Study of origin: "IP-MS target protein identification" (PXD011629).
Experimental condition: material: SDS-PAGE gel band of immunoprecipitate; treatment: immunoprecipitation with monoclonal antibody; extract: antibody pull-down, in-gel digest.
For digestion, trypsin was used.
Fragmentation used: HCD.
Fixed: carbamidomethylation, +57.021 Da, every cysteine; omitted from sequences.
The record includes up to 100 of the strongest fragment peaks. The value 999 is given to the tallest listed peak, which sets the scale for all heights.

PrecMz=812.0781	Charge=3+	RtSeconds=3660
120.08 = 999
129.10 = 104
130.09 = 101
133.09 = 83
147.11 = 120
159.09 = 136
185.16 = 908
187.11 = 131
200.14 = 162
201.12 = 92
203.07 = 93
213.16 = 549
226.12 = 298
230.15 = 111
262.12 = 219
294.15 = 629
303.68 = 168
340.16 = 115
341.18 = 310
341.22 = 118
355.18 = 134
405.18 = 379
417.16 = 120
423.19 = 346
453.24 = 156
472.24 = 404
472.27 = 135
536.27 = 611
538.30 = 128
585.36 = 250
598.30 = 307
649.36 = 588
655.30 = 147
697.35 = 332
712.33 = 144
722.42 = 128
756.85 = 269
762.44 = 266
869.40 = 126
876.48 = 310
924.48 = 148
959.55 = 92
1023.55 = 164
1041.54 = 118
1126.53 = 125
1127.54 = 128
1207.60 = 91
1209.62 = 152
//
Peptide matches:
#1 VLSGDPQNLSDVDAFNLLLEM[+15.9949]K (0.99)
Formula: C106H172N26O37S | Monoisotopic mass: 2433.2097 Da | Share of listed intensity explained: 80% | Bonds covered: 14 of 21 | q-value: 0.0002 | Protein match: TraB domain-containing protein (TRABD, Q9H4I3) | Stretches of unproven order: V1-L2, S3-D5, P6-Q7, N8-L9, S10-D11, D13-A14
What each peak is: y1+ (147.11); y2+ (294.15); y3+ (423.19); y4+ (536.27); y5+ (649.36); y6+ (762.44); y7+ (876.48); y8+ (1023.55); y10+ (1209.62); b2+ (213.16); b5+ (472.24); b7+ (697.35); b9+ (924.48); b11+ (1126.53); y1-H2O+ (129.10); y1-NH3+ (130.09); y2-CH4SO+ (230.15); y3-H2O+ (405.18); y4-CH4SO+ (472.27); y5-CH4SO+ (585.36); y8-CH4SO+ (959.55); b12-H2O+ (1207.60); a2+ (185.16); internal-LS (201.12); internal-SD (203.07); internal-PQ (226.12); internal-FN (262.12); internal-PQN (340.16); internal-NLL (341.22); internal-SDVD (417.16); internal-PQNL (453.24); internal-PQNLSD (655.30); imm(F) (120.08); b11+ isotope (1127.54)